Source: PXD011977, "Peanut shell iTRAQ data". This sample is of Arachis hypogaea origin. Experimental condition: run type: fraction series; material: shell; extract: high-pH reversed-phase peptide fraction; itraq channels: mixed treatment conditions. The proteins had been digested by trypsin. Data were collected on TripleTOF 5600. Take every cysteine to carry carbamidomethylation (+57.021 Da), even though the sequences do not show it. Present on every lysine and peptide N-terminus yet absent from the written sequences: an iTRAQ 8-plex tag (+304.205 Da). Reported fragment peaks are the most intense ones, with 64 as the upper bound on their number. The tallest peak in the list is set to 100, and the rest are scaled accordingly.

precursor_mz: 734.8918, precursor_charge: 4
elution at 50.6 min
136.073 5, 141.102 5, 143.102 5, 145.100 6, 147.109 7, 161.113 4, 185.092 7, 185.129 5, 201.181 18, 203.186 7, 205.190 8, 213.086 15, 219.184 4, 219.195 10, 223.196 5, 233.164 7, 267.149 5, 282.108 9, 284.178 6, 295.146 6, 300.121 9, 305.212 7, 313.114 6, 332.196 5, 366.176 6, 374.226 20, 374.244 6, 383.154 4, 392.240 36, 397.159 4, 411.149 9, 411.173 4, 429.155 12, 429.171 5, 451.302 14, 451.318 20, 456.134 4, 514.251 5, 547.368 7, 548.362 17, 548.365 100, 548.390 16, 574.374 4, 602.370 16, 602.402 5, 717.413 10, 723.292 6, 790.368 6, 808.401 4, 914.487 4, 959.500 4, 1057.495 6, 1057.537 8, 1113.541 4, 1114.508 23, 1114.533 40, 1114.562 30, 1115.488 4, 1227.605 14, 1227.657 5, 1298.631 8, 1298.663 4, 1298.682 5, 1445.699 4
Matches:
#1 SPIDN(-nh3)GADGIAFFIAAPDSEIPK - 0.30
#2 none of these - 0.70
Observed mass: 2935.538 Da
Explained peaks: 548.365 = y2; 1114.533 = b9; 392.240 = b1; 451.318 = y1; 602.370 = b3; 1227.605 = b10; 429.155 = int PDSE; 717.413 = b4; 305.212 = tag ion; 1057.495 = b8; 366.176 = int AFF; 332.196 = int IAF; 1445.699 = b12; 383.154 = int IDN(-nh3)G; 574.374 = a3; 1298.663 = b11